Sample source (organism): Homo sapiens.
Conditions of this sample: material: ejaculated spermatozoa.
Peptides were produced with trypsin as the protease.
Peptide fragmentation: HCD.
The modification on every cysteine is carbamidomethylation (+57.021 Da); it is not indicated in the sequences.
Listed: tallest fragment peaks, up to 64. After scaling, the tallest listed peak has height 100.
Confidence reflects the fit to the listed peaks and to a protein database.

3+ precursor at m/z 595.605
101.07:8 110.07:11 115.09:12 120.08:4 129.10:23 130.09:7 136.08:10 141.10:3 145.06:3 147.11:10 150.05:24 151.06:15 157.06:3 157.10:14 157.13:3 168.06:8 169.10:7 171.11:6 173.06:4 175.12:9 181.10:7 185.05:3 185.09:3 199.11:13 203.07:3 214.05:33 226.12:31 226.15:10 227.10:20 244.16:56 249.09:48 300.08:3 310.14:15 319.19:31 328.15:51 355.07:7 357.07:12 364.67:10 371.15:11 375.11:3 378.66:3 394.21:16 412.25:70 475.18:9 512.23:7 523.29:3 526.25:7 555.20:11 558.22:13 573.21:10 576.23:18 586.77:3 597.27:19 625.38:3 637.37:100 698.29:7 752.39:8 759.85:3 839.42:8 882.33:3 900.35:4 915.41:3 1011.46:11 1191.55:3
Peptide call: TM[Oxidation]PETPTGDSDPQPAPK
Est. probability: 99%
Modified residues: oxidation on M2
Calculated mass: 1783.7934 Da
From protein: Sperm protein associated with the nucleus on the X chromosome B1 (SPANXB1, Q9NS25)
Residues: 30-46
Protein's organism: Homo sapiens
Neutral mass: 1783.793 Da
Peak assignments: y1 (147.11); y2 (244.16); y4 (412.25); y6 (637.37); y6^2 (319.19); y7 (752.39); y8 (839.42); y10 (1011.46); b2 (249.09); b4 (475.18); b5 (576.23); y1-H2O (129.10); y1-NH3 (130.09); y2-H2O (226.15); y5-NH3 (523.29); y12-H2O (1191.55); b2-CH4SO (185.09); b5-CH4SO (512.23); b5-H2O (558.22); internal PA-CO (141.10); internal GD-CO (145.06); internal PA (169.10); internal TP-CO (171.11); internal GD (173.06); internal TP-H2O (181.10); internal DS-H2O (185.05); internal TP (199.11); internal DS (203.07); internal PQ (226.12); internal PE (227.10); internal PET-H2O (310.14); internal PET (328.15); internal PTGD (371.15); internal GDSD (375.11); internal PQPA (394.21); internal PETPT (526.25); internal PTGDSD (573.21); imm(Q) (101.07)